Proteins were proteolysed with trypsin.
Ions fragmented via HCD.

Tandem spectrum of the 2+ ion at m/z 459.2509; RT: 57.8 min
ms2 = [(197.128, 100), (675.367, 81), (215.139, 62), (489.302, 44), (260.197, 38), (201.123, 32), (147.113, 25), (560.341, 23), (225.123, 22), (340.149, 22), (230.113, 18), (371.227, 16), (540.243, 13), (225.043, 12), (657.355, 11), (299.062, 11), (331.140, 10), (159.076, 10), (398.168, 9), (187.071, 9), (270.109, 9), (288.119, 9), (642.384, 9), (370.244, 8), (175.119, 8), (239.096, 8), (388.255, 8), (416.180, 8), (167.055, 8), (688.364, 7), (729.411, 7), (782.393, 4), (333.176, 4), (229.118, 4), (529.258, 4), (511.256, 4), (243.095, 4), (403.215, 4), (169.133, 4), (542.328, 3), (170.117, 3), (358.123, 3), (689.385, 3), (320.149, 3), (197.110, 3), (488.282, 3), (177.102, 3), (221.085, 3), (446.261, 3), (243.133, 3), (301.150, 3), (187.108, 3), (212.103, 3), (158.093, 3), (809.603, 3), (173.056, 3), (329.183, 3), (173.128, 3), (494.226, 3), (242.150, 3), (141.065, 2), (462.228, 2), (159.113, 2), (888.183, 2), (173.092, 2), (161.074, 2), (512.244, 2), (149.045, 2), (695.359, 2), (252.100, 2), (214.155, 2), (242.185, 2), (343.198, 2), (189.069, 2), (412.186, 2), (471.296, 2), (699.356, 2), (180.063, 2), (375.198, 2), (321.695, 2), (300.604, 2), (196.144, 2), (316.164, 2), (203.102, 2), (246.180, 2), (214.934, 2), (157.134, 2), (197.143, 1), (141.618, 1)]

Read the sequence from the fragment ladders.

The neutral mass is 916.487 Da for the 2+ precursor at m/z 459.2509.

y fragments, read from the C-terminus, starting with one water and one proton (19.018):
y1 147.113: +128.095 = K
y2 260.197: +113.084 = L/I
y3 388.255: +128.058 = Q
y4 489.302: +101.047 = T
y5 560.341: +71.039 = A
y6 675.367: +115.026 = D
Going from the last y ion to the whole peptide (MH+): 242.13 = a gap (could be E + L/I, or K + N, in either order)

From these steps alone: <242.13>DATQLK. L = Leu or Ile.

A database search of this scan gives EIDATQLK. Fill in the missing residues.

242.13: EI, 242.127 by calculation
Calculated mass 916.487 Da; observed 916.487 Da.

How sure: high, 99%
Fragment matches: y6 (675.367), a2 (215.139), y4 (489.302), y2 (260.197), int ID-CO (201.123), y1 (147.113), y5 (560.341), b2-H2O (225.123), b3-H2O (340.149), int TQ (230.113), y3-NH3 (371.227), y6-H2O (657.355), int DA-CO (159.076), int DA (187.071), int DAT-H2O (270.109), int DAT (288.119), y3-H2O (370.244), y3 (388.255), int DATQ (416.180), int ID (229.118), y5-H2O (542.328), b2 (243.133), int ATQ (301.150), int TQ-H2O (212.103), y6-H2O²⁺ (329.183), int QL (242.150), int AT (173.092), int QL-CO (214.155), y2-H2O (242.185), int TQL (343.198), y4-H2O (471.296)